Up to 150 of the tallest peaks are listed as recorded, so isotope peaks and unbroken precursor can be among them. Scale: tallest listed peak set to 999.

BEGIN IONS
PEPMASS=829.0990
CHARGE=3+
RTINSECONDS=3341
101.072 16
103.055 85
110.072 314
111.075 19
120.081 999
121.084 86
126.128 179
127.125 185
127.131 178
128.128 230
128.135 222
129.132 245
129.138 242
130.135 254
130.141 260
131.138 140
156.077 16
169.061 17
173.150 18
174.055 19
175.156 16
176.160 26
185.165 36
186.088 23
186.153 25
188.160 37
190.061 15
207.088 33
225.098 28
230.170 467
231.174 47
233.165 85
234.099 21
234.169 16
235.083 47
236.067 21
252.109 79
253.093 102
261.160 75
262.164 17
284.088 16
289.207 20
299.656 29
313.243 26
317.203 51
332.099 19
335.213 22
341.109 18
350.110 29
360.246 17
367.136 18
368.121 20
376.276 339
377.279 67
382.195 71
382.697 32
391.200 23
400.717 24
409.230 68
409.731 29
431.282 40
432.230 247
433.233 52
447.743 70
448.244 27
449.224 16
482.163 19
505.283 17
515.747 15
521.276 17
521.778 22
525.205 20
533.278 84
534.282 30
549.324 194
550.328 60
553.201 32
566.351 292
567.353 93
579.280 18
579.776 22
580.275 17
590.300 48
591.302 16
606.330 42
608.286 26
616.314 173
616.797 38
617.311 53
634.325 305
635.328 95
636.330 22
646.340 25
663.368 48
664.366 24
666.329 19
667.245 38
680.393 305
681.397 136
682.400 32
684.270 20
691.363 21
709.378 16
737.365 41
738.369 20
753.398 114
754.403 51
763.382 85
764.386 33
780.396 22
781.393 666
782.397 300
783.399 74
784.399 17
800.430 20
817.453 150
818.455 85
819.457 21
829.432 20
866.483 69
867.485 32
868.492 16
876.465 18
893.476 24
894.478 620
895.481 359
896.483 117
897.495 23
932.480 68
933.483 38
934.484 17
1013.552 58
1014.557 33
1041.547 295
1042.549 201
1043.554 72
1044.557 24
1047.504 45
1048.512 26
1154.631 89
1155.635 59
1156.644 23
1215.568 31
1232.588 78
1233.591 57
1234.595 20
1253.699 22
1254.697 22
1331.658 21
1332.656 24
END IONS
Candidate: [TMT6plex]-SDTTFLFLVGQDDHNW[Trp->Kynurenin]K[TMT6plex]
Confidence: probable
PTMs: a TMT 6/10/11-plex tag on the N-terminus, oxidation to kynurenine on W16 and a TMT 6/10/11-plex tag on K17; Calculated monoisotopic mass: 2484.2691 Da; Precursor error: +2.4 ppm; Matched intensity: 90%; Bonds covered: 15 of 16; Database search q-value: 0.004
Peak assignments: 101.07 Imm-Q, 110.07 Imm-H, 111.08 Imm-H isotope, 120.08 Imm-F, 121.08 Imm-F isotope, 126.13 reporter, 127.13 reporter, 127.13 reporter, 128.13 reporter, 128.14 reporter, 129.13 reporter, 129.14 reporter, 130.14 reporter, 130.14 reporter, 131.14 reporter, 186.09 int GQ, 225.10 int DH-CO, 230.17 whole tag, 231.17 whole tag isotope, 233.17 int FL-CO, 234.17 int FL-CO isotope, 252.11 int HN, 253.09 int DH, 261.16 int FL, 262.16 int FL isotope, 289.21 a1+, 317.20 b1+, 367.14 int DHN, 368.12 int DDH, 376.28 y1+, 377.28 y1+ isotope, 400.72 y4-NH3++, 409.23 y4++, 409.73 y4++ isotope, 432.23 b2+, 433.23 b2+ isotope, 482.16 int DDHN, 505.28 a3+, 515.75 y6-NH3++, 533.28 b3+, 534.28 b3+ isotope, 549.32 y2-NH3+, 550.33 y2-NH3+ isotope, 566.35 y2+, 567.35 y2+ isotope, 579.28 y7-H2O++, 579.78 y7-NH3++, 580.28 y7-NH3++ isotope, 606.33 a4+, 608.29 y8-NH3++, 616.31 b4-H2O+, 616.80 y8++, 634.33 b4+, 635.33 b4+ isotope, 636.33 b4+ 2nd isotope, 663.37 y3-NH3+, 664.37 y3-NH3+ isotope, 666.33 y9++, 680.39 y3+, 681.40 y3+ isotope, 682.40 y3+ 2nd isotope, 753.40 a5+, 754.40 a5+ isotope, 763.38 b5-H2O+, 764.39 b5-H2O+ isotope, 781.39 b5+, 782.40 b5+ isotope, 783.40 b5+ 2nd isotope, 784.40 b5+ 3rd isotope, 800.43 y4-NH3+, 817.45 y4+, 818.46 y4+ isotope, 819.46 y4+ 2nd isotope, 866.48 a6+, 867.49 a6+ isotope, 868.49 a6+ 2nd isotope, 876.47 b6-H2O+, 894.48 b6+, 895.48 b6+ isotope, 896.48 b6+ 2nd isotope, 932.48 y5+, 933.48 y5+ isotope, 934.48 y5+ 2nd isotope, 1013.55 a7+, 1014.56 a7+ isotope, 1041.55 b7+, 1042.55 b7+ isotope, 1043.55 b7+ 2nd isotope, 1044.56 b7+ 3rd isotope, 1047.50 y6+, 1048.51 y6+ isotope, 1154.63 b8+, 1155.64 b8+ isotope, 1156.64 b8+ 2nd isotope, 1215.57 y8-NH3+, 1232.59 y8+, 1233.59 y8+ isotope, 1234.60 y8+ 2nd isotope, 1253.70 b9+, 1254.70 b9+ isotope, 1331.66 y9+, 1332.66 y9+ isotope

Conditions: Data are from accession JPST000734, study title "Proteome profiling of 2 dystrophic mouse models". Organism(s): Mus musculus. Sample details: strain: C57BL/6 background; material: tibialis anterior muscle; health: mixed: healthy and Duchenne muscular dystrophy models; time: 16 weeks of age; multiplexed genotypes: wild type, mdx, mdx52 (3 mice each); fraction: IEF fraction 33. Proteins were proteolysed with trypsin. Peptides were fragmented with HCD and the spectra were recorded on Q Exactive.